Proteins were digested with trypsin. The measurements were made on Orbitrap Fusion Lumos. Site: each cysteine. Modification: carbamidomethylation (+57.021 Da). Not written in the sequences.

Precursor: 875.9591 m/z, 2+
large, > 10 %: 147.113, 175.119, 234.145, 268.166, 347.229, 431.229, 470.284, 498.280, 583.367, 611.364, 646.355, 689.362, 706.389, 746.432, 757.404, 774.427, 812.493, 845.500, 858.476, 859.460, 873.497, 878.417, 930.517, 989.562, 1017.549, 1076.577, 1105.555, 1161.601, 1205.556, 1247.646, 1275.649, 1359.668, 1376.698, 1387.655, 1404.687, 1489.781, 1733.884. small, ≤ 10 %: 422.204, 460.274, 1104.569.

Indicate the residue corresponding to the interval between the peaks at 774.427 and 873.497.
A residue mass of 99.068, that of valine (V), matches the observed gap of 99.070.

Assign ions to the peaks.
y_1 (147.113); y_2 (234.145); y_3 (347.229); a_4 (470.284); b_4 (498.280); a_5 (583.367); b_5 (611.364); a_6 (746.432); b_6-NH3 (757.404); b_6 (774.427); a_7 (845.500); b_7 (873.497); y_9 (878.417); b_8 (930.517); b_9 (1017.549); b_11 (1161.601); a_12 (1247.646); b_12 (1275.649); a_13 (1376.698); b_13-NH3 (1387.655); b_13 (1404.687)

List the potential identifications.
RNNLLYVGSSGNELSK
Probability correct: 0.99

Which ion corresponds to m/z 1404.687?
m/z 1404.687 is b_13: the first 13 residues (RNNLLYVGSSGNE), charge 1+.

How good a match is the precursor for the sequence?
Since the calculated m/z is 875.9578, the error works out to +1.5 ppm.